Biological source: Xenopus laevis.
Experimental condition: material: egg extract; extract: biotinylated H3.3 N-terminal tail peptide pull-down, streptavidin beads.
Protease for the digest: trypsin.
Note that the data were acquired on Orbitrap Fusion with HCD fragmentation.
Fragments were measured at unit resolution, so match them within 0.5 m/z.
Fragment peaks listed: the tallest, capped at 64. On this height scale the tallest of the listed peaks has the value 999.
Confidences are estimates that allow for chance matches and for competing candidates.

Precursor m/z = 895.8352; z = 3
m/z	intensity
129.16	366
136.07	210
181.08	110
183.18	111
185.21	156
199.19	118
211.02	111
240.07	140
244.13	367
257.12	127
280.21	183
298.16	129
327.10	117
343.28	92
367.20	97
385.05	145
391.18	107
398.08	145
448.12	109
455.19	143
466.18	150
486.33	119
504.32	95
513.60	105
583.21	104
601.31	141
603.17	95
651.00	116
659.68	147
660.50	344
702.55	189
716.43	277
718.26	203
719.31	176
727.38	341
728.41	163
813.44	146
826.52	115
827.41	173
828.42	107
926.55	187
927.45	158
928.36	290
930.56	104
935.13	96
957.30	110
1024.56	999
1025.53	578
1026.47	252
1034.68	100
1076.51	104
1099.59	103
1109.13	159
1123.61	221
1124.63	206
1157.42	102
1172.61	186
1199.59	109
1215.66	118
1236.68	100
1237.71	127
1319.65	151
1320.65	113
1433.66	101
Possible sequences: {"QQSAGYTPIFKDIIVPTVPSLSVPK": "probable, 90%"}
Molecular formula: C125H201N29O36
Theoretical neutral mass: 2684.4789 Da
Precursor mass error: +1.8 ppm
Intensity explained: 50%
Bond coverage: 9 of 24
Protein: Exocyst complex component 3 (exoc3.L, A0A8J0VKK4)
Residues: 726-750
Organism: Xenopus laevis
What each peak is:
129.16	366	y1-H2O or b2++
136.07	210	imm. Y
181.08	110	n/a
183.18	111	n/a
185.21	156	n/a
199.19	118	n/a
211.02	111	n/a
240.07	140	b2-NH3
244.13	367	y2
257.12	127	b2
280.21	183	n/a
298.16	129	n/a
327.10	117	b3-NH3
343.28	92	y3
367.20	97	n/a
385.05	145	n/a
391.18	107	n/a
398.08	145	b4-NH3
448.12	109	n/a
455.19	143	b5-NH3
466.18	150	n/a
486.33	119	n/a
504.32	95	n/a
513.60	105	n/a
583.21	104	n/a
601.31	141	n/a
603.17	95	n/a
651.00	116	y18+++
659.68	147	n/a
660.50	344	n/a
702.55	189	n/a
716.43	277	b13-H2O++
718.26	203	b7-H2O
719.31	176	n/a
727.38	341	y7
728.41	163	y7 isotope
813.44	146	n/a
826.52	115	y8
827.41	173	n/a
828.42	107	n/a
926.55	187	n/a
927.45	158	n/a
928.36	290	b9-H2O
930.56	104	b17++
935.13	96	n/a
957.30	110	n/a
1024.56	999	y10
1025.53	578	y10 isotope
1026.47	252	n/a
1034.68	100	n/a
1076.51	104	b10-NH3
1099.59	103	n/a
1109.13	159	n/a
1123.61	221	y11
1124.63	206	n/a
1157.42	102	n/a
1172.61	186	b22++
1199.59	109	n/a
1215.66	118	y23++
1236.68	100	y12
1237.71	127	n/a
1319.65	151	n/a
1320.65	113	n/a
1433.66	101	n/a